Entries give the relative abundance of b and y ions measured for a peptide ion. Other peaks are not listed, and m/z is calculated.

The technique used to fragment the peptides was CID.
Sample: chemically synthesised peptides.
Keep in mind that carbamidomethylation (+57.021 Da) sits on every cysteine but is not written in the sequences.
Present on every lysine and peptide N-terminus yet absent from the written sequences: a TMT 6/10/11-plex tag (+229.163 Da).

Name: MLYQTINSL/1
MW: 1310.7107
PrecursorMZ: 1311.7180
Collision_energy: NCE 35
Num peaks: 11
446.261 4 y4
474.295 21 b2
637.358 36 b3
675.367 1 y6
765.417 73 b4
838.430 12 y7
866.464 96 b5
951.515 20 y8
979.548 100 b6
1093.591 95 b7
1180.623 88 b8

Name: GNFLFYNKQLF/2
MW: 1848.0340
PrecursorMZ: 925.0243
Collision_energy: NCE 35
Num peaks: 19
401.235 3 b2
521.300 2 y6(2+)
548.303 9 b3
661.387 14 b4
721.913 10 b8(2+)
764.487 7 y4
781.932 2 y10(2+)
785.943 100 b9(2+)
808.456 12 b5
842.485 65 b10(2+)
878.530 9 y5
971.519 5 b6
1041.593 11 y6
1085.562 5 b7
1188.661 13 y7
1301.745 5 y8
1442.820 1 b8
1448.814 2 y9
1562.857 1 y10

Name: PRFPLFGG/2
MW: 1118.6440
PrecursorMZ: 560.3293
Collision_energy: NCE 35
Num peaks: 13
280.129 12 y3
364.226 11 b4(2+)
420.768 30 b5(2+)
483.324 10 b2
490.266 11 y5
494.303 100 b6(2+)
522.813 76 b7(2+)
630.393 9 b3
637.334 6 y6
727.445 1 b4
793.436 2 y7
840.529 38 b5
987.598 7 b6

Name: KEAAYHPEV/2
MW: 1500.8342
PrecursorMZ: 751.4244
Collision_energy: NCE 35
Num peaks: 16
344.182 14 y3
429.776 4 b4(2+)
481.241 3 y4
511.308 14 b5(2+)
579.837 100 b6(2+)
587.428 2 b1
628.364 5 b7(2+)
644.304 2 y5
692.885 33 b8(2+)
715.341 2 y6
716.471 5 b2
786.378 3 y7
787.508 3 b3
858.545 7 b4
1021.608 23 b5
1158.667 38 b6

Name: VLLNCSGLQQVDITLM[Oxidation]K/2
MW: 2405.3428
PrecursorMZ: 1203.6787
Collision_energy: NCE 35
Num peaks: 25
376.276 14 y1
442.323 29 b2
555.407 43 b3
669.450 43 b4
737.443 29 y4
829.480 29 b5
850.527 43 y5
869.457 14 y13(2+)
916.512 29 b6
965.554 43 y6
973.534 43 b7
983.021 43 y15(2+)
1064.622 29 y7
1086.618 71 b8
1214.677 43 b9
1320.740 14 y9
1342.735 43 b10
1441.803 57 b11
1490.845 29 y11
1556.830 100 b12
1577.877 14 y12
1669.914 43 b13
1770.962 29 b14
1851.951 14 y14
1884.046 14 b15